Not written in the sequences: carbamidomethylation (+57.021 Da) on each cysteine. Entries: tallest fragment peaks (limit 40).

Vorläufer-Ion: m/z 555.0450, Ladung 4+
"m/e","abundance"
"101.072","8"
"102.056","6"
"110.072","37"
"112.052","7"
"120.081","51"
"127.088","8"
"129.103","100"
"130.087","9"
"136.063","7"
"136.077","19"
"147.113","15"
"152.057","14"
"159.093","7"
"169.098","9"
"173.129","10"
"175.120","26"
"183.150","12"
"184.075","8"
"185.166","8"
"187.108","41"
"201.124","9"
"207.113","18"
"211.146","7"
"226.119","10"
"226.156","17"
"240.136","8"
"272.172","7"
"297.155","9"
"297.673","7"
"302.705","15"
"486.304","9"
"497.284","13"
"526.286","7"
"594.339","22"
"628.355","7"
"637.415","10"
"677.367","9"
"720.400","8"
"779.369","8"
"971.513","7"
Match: DVPKPAQKPPQQKT[+79.9663]PPQPR
ID confidence: 90%
Close rivals: none in contention
PTMs: phosphorylation on T14; Molecular formula: C95H158N29O30P; Calculated mass: 2216.1467 Da; Precursor mass error: +1.9 ppm; Protein match: DNA repair protein rad9 (NCU00470, U9W3J3); Protein positions: 335-353; Species: Neurospora crassa; Residues whose order the peaks leave open: V2-T14, P16-Q17
Ions assigned:
m/z 101.072: imm Q
m/z 175.120: y1
m/z 187.108: a2
m/z 272.172: y2
m/z 297.155: internal-PAQ
m/z 297.673: y5^2
m/z 497.284: y4
m/z 526.286: y18^4
m/z 594.339: y5
m/z 628.355: y11-98^2

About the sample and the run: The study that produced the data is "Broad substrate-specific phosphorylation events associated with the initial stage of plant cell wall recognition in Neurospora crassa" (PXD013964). Species sampled: Neurospora crassa. Sample details: strain: FGSC 2489; genotype: wild type; medium: Vogel's salts, pre-grown on 2% sucrose; treatment: cellobiose; dose: 0.5%; time: 2 minute; extract: IMAC phosphopeptide enrichment. Digestion enzyme: trypsin. The spectra were recorded on Q Exactive.